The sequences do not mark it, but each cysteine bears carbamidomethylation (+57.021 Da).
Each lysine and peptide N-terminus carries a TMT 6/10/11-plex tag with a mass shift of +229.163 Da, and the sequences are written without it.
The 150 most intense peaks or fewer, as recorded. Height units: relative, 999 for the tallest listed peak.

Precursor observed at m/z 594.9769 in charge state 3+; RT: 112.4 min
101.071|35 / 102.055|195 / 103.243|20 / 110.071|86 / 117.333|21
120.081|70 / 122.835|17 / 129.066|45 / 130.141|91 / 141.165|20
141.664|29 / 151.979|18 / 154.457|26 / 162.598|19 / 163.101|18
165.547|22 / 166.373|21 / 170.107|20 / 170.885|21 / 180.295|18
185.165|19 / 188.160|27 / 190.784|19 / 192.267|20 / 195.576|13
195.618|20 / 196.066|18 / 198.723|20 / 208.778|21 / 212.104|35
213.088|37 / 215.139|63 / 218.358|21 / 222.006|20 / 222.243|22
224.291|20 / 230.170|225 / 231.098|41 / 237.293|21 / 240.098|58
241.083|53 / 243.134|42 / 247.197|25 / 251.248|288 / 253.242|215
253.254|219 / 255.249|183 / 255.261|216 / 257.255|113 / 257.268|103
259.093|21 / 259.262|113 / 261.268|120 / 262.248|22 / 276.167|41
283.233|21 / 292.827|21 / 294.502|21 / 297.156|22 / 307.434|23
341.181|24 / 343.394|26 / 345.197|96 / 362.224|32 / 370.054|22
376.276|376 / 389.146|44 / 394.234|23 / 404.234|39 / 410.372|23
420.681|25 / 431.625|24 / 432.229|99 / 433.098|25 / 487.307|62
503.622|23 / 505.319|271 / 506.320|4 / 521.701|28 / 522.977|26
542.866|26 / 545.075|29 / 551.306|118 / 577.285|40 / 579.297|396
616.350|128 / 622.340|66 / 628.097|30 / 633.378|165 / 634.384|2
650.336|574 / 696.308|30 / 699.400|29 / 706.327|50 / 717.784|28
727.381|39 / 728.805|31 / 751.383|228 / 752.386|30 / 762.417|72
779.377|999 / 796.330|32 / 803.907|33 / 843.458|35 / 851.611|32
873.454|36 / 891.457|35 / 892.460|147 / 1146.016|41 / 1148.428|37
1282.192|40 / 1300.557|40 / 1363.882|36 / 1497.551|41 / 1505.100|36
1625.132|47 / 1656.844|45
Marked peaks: {"101.07": "Q immonium", "102.06": "E immonium", "120.08": "F immonium", "130.14": "reporter ion", "215.14": "int(EI-CO)", "230.17": "intact tag", "231.10": "int(EE-CO)", "241.08": "int(EE-H2O)", "243.13": "int(EI)", "259.09": "int(EE)", "345.20": "b1", "376.28": "y1", "404.23": "a2", "432.23": "b2", "487.31": "y2-H2O", "505.32": "y2", "506.32": "y2 isotope", "551.31": "a3", "579.30": "b3", "616.35": "y3-NH3", "622.34": "a4", "633.38": "y3", "634.38": "y3 isotope", "650.34": "b4", "751.38": "a5", "752.39": "a5 isotope", "762.42": "y4", "779.38": "b5", "873.45": "y5-H2O", "891.46": "y5", "892.46": "b6"}
Rank 1: DSFAEIEEQEK
Confidence in the match: near certain
Modifications: only the fixed ones; Calculated monoisotopic mass: 1781.9089 Da; Error: -0.0 ppm; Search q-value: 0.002; Protein match: ZP domain-containing protein (MGAL_10B092355A, A0A8B6GHH0); Location: 302-312; Protein's organism: Mytilus galloprovincialis; Neutral mass: 1781.909 Da; Peptide ends: one end was not made by the enzyme; Order not fixed by the main ion series: none

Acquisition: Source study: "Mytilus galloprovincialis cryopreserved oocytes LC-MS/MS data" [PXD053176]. Biological source: Mytilus galloprovincialis. The sample: material: oocytes; multiplexed conditions: seawater control, DMSO 1.5 M, ethylene glycol 1.5 M, each cryoprotectant with flash freezing or monitored slow freezing; fraction: 2. Digestion was done with trypsin. Instrument: LTQ Orbitrap Elite.